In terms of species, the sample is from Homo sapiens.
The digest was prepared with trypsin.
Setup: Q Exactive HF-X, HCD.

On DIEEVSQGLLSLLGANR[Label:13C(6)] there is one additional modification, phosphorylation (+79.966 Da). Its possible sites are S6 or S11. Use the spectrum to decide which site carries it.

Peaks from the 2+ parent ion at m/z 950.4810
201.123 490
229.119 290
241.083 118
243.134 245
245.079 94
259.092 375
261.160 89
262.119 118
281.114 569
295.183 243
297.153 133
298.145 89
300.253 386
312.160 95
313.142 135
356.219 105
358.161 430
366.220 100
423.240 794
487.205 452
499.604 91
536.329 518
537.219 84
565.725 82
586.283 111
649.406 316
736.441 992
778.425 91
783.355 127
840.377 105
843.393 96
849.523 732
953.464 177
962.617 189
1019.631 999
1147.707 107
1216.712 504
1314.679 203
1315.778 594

The modification lies on S6, hence DIEEVS[Phospho]QGLLSLLGANR[Label:13C(6)]. The observation of y7 at 736.441, y8 at 849.523 and y10 at 1019.631 is consistent with S6 and inconsistent with S11.

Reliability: 0.99
Peak labels: 1019.631: y10; 736.441: y7; 423.240: y4; 849.523: y8; 1315.778: y13-H3PO4; 536.329: y5; 1216.712: y12-H3PO4; 201.123: a2; 487.205: b4; 358.161: b3; 259.092: internal EE; 649.406: y6; 229.119: b2; 243.134: internal IE; 295.183: y2; 1314.679: y12; 962.617: y9; 953.464: b9-H3PO4; 783.355: b7-H3PO4; 241.083: internal EE-H2O; 586.283: b5; 1147.707: y11; 840.377: b8-H3PO4; 366.220: y3